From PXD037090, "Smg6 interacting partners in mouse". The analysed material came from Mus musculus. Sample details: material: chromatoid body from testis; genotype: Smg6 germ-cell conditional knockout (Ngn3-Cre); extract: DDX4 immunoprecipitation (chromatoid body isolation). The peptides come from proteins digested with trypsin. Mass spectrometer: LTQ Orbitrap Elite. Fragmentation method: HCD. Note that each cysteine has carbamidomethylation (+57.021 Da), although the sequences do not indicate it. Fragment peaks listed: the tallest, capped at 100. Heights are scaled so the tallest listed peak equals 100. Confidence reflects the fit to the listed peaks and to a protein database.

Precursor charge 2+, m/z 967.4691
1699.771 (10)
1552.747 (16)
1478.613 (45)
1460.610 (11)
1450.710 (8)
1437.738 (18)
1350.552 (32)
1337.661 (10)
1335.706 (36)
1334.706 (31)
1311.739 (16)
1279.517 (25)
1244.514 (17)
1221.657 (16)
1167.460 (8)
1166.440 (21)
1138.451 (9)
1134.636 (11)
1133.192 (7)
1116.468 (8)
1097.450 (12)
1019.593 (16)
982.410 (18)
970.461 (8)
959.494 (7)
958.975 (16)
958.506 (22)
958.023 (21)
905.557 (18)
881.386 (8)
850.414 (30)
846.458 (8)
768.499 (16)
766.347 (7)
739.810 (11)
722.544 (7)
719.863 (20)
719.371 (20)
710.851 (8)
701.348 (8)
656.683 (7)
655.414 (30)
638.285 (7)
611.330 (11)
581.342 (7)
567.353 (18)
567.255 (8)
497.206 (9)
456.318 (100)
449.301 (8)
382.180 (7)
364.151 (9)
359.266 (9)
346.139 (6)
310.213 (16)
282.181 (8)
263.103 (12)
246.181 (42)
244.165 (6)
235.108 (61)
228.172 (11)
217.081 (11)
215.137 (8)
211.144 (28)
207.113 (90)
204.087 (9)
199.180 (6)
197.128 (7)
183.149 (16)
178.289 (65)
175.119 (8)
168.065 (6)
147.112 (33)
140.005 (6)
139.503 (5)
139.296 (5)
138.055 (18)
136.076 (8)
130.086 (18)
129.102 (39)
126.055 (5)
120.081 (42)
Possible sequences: {"SFFDTDSDNHLAQPLVK": "99%"}
Mods: none | Molecular formula: C86H128N22O29 | Matched intensity: 65% | Cleavages seen: 14 of 16 | Source protein: ATP-dependent RNA helicase DDX4 (Ddx4, Q61496) | Protein's organism: Mus musculus | Order not fixed by the main ion series: S1-F2, T5-D6
Labelled peaks: y1 +K (147.112) | y2 +V (246.181) | y3 +L (359.266) | y4 +P (456.318) | y6 +AQ (655.414) | y7 +L (768.499) | y8 +H (905.557) | y9 +N (1019.593) | y10 +D (1134.636) | y11 +S (1221.657) | y11^2 (611.330) | y13 +TD (1437.738) | y13^2 (719.371) | y14 +D (1552.747) | y15^2 +F (850.414) | b2 +SF (235.108) | b3 +F (382.180) | b4 +D (497.206) | b10 (1166.440) | b11 +L (1279.517) | b12 +A (1350.552) | b13 +Q (1478.613) | b13^2 (739.810) | y1-H2O (129.102) | y1-NH3 (130.086) | y2-H2O (228.172) | y5-NH3 (567.353) | y13-NH3^2 (710.851) | b13-H2O (1460.610) | a2 (207.113) | a10 (1138.451) | internal PL-CO (183.149) | internal PL (211.144) | internal DT (217.081) | internal FD (263.103) | internal PLV (310.213) | internal FDT-H2O (346.139) | internal FDT (364.151) | F immonium (120.081)